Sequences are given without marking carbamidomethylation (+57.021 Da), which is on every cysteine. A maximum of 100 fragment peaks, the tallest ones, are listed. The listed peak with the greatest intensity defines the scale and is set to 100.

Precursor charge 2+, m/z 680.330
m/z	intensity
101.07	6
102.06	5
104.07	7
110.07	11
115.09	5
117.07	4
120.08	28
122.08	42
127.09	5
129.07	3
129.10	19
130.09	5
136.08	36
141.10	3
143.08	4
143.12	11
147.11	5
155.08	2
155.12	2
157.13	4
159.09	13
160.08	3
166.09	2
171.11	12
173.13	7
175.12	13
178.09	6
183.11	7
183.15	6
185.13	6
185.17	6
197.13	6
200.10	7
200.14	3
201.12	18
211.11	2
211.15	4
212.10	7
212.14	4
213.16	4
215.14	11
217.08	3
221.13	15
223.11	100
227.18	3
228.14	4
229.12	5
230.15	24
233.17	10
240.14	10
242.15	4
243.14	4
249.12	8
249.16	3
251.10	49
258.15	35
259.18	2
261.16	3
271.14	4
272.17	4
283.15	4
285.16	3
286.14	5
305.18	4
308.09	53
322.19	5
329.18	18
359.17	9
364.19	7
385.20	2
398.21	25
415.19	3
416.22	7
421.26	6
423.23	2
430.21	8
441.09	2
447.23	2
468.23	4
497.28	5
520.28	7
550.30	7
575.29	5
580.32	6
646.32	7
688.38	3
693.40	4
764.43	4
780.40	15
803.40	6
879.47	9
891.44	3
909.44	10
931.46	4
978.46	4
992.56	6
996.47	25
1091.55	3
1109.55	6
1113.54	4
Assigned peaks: {"y1 +R": 175.12, "y2 +F": 322.19, "y3 +V": 421.26, "y4 +E": 550.30, "y6 +TE": 780.40, "y7 +E": 909.44, "y8 +S": 996.47, "y9 +L": 1109.55, "b2 +SY": 251.10, "b3 +L": 364.19, "y8-H2O": 978.46, "y9-H2O": 1091.55, "a2": 223.11, "imm(E)": 102.06, "imm(F)": 120.08, "imm(Y)": 136.08}
Best hit: SYLSETEEVFR, 0.99
Modified residues: none
Chemical formula: C60H90N14O22
Monoisotopic mass: 1358.6354 Da
Matched intensity: 34%
Backbone bonds with an ion: 8 of 10
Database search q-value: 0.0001
Stretches of unproven order: S1-Y2, T6-E7

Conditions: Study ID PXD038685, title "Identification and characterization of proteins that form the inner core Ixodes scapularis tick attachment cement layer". Organisms in this study: Ixodes scapularis and Oryctolagus cuniculus. Sample details: extract: urea protein extract, trypsin digest. Cleaved with trypsin. Mass spectrometer used: Q Exactive HF.